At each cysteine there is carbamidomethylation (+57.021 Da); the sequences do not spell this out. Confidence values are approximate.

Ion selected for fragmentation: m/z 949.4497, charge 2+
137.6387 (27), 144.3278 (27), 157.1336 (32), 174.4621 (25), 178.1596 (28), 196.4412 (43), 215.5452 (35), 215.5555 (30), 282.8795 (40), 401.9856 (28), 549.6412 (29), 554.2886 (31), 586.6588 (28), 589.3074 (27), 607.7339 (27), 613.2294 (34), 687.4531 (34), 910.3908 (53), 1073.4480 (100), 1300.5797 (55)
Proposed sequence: LALDGQNIYNSCCTLR
Confidence: 60%
Could also be: none close
Measured neutral mass: 1896.885 Da
Peak assignments: 157.1336 is a(2), 910.3908 is y(7), 1073.4480 is y(8), 1300.5797 is y(10)

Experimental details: The sample analysed here came from Sparus aurata. Gilthead seabream were exposed to mild and more intense levels of different stressors (overcrowding, repeated net-handling, hypoxia) in triplicate tanks, with four fish per tank sampled. Skin mucus proteomes were profiled by shotgun proteomics to find minimally invasive stress biomarkers and stress-related pathway changes. The peptides come from proteins digested with trypsin. Spectra from Q Exactive.